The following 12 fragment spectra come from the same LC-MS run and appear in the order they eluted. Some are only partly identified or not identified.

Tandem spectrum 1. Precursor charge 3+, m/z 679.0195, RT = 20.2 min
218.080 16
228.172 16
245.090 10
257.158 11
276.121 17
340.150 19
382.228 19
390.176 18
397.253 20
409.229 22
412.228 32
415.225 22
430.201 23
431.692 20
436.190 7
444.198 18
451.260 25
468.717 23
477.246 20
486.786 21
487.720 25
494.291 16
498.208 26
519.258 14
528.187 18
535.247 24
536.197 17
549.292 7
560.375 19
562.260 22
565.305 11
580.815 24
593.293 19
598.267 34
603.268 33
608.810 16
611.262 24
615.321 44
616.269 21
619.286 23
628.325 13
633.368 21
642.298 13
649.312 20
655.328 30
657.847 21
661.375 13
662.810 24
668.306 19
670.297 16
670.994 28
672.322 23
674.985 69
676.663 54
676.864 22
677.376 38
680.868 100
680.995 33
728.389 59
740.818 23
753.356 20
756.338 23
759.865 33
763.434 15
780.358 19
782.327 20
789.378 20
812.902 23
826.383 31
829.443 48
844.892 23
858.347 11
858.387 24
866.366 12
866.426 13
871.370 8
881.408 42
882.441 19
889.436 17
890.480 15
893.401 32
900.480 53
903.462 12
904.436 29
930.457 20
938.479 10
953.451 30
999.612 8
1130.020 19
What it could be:
#1 VKHEVAVGEGEATETTHIK 0.90
Peak annotations: 228.172: b2 | 382.228: b7++ | 397.253: y3 | 415.225: y7++ | 477.246: b4-NH3 | 728.389: y6 | 763.434: b7 | 829.443: y7 | 900.480: y8 | 904.436: y17++

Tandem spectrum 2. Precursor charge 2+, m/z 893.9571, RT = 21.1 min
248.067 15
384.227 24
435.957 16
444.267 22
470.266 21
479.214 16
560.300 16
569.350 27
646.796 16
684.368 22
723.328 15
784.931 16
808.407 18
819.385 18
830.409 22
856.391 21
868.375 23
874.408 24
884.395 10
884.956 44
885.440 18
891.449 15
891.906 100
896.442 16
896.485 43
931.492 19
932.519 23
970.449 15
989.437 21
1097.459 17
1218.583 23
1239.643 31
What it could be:
#1 GKGQVVDGDNGIVYTHK 0.90
Peak annotations: 384.227: int(GQVV) | 470.266: b5 | 569.350: b6 | 684.368: b7 | 884.956: precursor-H2O++ | 885.440: precursor-NH3++ | 931.492: y8 | 970.449: b10 | 1218.583: y11 | 1239.643: b13

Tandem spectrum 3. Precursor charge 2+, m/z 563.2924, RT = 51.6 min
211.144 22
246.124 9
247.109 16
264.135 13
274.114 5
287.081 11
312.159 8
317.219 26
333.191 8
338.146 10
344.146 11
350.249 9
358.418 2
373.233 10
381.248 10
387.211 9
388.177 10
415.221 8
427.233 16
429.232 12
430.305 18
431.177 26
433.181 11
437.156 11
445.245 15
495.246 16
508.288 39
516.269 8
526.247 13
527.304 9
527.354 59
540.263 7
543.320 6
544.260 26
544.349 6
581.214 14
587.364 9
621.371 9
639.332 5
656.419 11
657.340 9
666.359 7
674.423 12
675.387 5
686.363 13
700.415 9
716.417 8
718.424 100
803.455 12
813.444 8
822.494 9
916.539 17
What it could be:
#1 GSC[+57.0215]FFPIIGK 0.90
Peak annotations: 287.081: b3-H2O | 317.219: y3 | 430.305: y4 | 527.354: y5 | 581.214: b5-H2O | 674.423: y6

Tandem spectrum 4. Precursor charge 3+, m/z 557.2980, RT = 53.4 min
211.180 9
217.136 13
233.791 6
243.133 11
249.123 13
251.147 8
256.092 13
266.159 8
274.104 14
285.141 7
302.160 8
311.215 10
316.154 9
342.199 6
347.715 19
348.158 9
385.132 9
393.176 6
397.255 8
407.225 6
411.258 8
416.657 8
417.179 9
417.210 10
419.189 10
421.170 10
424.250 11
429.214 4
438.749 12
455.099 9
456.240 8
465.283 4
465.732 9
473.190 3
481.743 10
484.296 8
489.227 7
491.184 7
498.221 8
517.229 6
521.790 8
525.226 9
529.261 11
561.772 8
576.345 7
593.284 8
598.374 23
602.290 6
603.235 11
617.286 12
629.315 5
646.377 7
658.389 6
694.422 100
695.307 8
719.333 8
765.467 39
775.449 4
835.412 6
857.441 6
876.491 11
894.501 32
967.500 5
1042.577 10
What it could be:
#1 ELIDSAFEAPLSLHK 0.99
Peak annotations: 243.133: b2 | 256.092: int(DSA-H2O) | 266.159: y2-H2O | 274.104: int(DSA) | 342.199: int(LID) | 347.715: y6++ | 397.255: y3 | 411.258: int(PLSL) | 419.189: int(AFEA) | 421.170: int(DSAF) | 438.749: y8-H2O++ | 629.315: b6 | 694.422: y6 | 765.467: y7 | 876.491: y8-H2O | 894.501: y8

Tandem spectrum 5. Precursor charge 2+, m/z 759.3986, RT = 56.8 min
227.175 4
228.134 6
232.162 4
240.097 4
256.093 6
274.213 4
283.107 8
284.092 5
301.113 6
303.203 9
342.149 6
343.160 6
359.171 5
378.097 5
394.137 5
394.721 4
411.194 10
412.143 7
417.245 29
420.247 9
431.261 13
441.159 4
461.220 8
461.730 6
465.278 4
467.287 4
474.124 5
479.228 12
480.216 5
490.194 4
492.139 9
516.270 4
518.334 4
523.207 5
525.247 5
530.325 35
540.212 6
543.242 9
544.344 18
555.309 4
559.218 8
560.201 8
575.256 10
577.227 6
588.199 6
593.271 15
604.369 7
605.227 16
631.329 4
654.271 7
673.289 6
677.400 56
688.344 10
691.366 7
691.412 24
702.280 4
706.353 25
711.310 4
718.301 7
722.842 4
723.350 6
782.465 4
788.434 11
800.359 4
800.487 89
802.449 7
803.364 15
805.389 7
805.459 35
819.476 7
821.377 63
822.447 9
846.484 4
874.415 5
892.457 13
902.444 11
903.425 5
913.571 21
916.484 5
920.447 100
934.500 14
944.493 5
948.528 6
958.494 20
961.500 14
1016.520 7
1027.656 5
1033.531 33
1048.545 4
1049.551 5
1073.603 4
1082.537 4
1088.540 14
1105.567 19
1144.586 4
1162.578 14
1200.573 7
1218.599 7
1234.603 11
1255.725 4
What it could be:
#1 DM[+15.9949]DNLIPVAISSVK 0.99
Peak annotations: 378.097: b3 | 420.247: y4 | 474.124: b4-H2O | 492.139: b4 | 577.227: a5 | 588.199: b5-NH3 | 604.369: y6 | 605.227: b5 | 718.301: b6 | 800.487: y8 | 913.571: y9 | 1255.725: y12

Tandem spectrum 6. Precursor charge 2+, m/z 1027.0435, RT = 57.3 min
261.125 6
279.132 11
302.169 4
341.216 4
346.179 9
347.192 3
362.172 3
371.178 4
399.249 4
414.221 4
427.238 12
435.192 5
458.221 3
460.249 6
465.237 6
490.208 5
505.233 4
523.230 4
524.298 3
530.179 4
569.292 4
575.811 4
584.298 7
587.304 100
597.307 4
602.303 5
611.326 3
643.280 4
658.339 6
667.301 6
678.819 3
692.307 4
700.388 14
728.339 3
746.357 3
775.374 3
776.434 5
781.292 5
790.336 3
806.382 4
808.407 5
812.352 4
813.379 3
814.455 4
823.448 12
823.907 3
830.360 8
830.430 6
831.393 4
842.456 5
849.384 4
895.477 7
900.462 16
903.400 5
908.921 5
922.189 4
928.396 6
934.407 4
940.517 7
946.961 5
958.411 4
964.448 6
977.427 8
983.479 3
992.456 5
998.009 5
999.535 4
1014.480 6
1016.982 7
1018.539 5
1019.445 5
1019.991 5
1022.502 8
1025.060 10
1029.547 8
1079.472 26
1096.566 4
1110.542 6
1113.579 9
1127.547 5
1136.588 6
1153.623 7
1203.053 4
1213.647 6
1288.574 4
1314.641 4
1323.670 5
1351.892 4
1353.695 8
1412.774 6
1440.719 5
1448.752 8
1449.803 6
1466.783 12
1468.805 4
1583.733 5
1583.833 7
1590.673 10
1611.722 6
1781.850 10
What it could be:
#1 LINENGSIVNVAEIPDDLK 0.99
Peak annotations: 341.216: b3 | 569.292: y5-H2O | 584.298: b5 | 587.304: y5 | 700.388: y6 | 900.462: y8 | 940.517: b9 | 999.535: y9 | 1018.539: precursor-NH3++ | 1096.566: y10-NH3 | 1113.579: y10 | 1136.588: b11-NH3 | 1153.623: b11 | 1353.695: b13 | 1412.774: y13 | 1448.752: b14-H2O | 1466.783: b14 | 1583.833: y15

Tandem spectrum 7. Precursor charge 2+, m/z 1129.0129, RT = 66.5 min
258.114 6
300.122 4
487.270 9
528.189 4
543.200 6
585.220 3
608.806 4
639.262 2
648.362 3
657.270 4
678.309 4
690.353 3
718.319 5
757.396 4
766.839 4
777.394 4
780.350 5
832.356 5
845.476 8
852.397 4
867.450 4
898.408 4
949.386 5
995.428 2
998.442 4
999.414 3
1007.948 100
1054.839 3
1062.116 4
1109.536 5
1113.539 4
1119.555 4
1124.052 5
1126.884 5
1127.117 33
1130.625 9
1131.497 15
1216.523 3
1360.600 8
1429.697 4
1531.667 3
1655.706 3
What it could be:
#1 EIPSDDQLDIDALDDDPWGK 0.90
Peak annotations: 300.122: int(PSD) | 487.270: y4 | 639.262: b6-H2O | 657.270: b6 | 832.356: y7 | 898.408: b8 | 995.428: b9-H2O | 998.442: y9-H2O | 999.414: y18-NH3++ | 1007.948: y18++ | 1131.497: y10 | 1655.706: b15

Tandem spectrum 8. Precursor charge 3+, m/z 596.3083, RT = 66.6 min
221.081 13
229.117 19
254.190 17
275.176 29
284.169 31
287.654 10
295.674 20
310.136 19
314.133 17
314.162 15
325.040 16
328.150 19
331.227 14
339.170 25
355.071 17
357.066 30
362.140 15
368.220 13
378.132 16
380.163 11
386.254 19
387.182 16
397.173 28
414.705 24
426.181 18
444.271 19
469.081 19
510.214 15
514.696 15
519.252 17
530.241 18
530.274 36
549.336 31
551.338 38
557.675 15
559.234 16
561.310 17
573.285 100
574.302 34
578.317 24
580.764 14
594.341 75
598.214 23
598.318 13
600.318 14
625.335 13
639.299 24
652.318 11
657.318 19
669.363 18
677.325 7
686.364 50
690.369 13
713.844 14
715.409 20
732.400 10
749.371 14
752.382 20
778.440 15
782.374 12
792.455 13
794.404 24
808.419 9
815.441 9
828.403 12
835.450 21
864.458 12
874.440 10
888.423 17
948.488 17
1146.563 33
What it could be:
#1 LSPETISEMLLSAMHK 0.90
Peak annotations: 284.169: y2 | 530.274: y9++ | 573.285: y5 | 686.364: y6 | 828.403: y15-H2O++ | 1146.563: y10

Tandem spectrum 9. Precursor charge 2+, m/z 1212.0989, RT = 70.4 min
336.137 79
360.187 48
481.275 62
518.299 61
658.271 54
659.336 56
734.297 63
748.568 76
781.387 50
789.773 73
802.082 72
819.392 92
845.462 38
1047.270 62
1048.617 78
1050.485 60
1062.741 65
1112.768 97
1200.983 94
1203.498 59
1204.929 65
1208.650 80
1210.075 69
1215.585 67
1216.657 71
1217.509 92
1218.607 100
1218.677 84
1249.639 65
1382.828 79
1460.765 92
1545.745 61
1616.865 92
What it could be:
#1 SELDQYAGVEVDALQSSIETLR 0.60
#2 none of these 0.40
Peak annotations: 518.299: y4 | 1460.765: y13 | 1616.865: y15

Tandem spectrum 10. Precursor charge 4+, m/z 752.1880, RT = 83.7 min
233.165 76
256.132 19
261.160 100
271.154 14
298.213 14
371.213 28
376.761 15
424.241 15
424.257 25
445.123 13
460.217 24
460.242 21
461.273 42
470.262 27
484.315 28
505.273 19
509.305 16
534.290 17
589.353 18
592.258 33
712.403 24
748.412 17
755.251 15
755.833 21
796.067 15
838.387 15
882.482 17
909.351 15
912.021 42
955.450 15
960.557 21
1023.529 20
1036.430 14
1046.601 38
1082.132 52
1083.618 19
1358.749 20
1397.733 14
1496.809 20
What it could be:
#1 FLLSPTALAGIVTLLHAC[+57.0215]LDMKPIILGK 0.90
Peak annotations: 233.165: a2 | 261.160: b2 | 461.273: b4 | 712.403: b7-H2O | 748.412: y13++ | 912.021: y16++ | 1046.601: y19++ | 1082.132: y20++ | 1358.749: y12

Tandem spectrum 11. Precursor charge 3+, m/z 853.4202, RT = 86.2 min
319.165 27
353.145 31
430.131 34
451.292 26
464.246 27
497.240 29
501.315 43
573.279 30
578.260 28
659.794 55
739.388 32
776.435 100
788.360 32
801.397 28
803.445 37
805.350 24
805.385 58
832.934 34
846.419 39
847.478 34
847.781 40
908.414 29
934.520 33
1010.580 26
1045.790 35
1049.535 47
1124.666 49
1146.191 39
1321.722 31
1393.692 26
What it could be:
#1 QVSDFDLFTLDDIDSAFQNVIR 0.90
Peak annotations: 501.315: y4 | 776.435: y6 | 788.360: b7-NH3 | 805.385: b7 | 847.478: y7 | 934.520: y8 | 1049.535: y9

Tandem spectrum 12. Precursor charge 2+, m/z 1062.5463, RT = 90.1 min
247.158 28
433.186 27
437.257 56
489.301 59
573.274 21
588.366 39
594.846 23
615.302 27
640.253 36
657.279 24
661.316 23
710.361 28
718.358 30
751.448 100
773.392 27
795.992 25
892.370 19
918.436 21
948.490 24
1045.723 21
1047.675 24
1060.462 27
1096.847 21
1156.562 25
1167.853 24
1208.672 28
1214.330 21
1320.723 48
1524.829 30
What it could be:
#1 DLEQNGFLDDLIYVLQTK 0.90
Peak annotations: 489.301: y4 | 588.366: y5 | 640.253: b6-NH3 | 657.279: b6 | 751.448: y6 | 948.490: y16++ | 1320.723: y11 | 1524.829: y13

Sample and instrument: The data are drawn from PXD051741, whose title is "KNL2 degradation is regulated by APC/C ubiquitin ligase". The sample material stems from Arabidopsis thaliana. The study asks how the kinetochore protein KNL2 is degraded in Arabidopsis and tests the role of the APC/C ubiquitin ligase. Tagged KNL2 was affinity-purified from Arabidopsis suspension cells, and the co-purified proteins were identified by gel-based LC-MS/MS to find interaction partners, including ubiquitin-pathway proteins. Experimental condition: extract: IgG bead affinity purification, in-gel tryptic digest. Peptides were produced with trypsin as the protease. The instrument in this experiment was maXis.